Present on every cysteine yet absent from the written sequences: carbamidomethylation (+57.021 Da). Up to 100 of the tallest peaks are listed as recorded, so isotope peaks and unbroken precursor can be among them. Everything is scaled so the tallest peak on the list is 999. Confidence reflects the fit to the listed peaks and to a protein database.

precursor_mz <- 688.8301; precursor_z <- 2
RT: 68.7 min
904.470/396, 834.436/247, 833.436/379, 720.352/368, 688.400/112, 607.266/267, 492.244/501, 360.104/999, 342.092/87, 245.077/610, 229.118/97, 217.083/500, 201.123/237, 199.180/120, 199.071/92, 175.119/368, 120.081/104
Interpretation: DEDLALIDTSER
Estimated confidence: very high, 99%
Monoisotopic mass: 1375.6467 Da
Explained intensity: 92%
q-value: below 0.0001
Peaks accounted for:
  360.104 b(3)
  245.077 b(2)
  492.244 y(4)
  217.083 a(2)
  904.470 y(8)
  833.436 y(7)
  175.119 y(1)
  720.352 y(6)
  607.266 y(5)
  834.436 y(7) isotope
  201.123 internal DL-CO
  229.118 internal DL
  342.092 b(3)-H2O

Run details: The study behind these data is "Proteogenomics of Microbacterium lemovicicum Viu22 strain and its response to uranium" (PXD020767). The sample comes from Microbacterium sp. LEw-1055. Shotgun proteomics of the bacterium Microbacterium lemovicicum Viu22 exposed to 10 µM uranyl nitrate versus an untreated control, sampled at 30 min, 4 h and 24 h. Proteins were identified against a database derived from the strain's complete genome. Sample conditions: strain: Viu22. Cleaved with trypsin. Acquisition instrument: Q Exactive HF.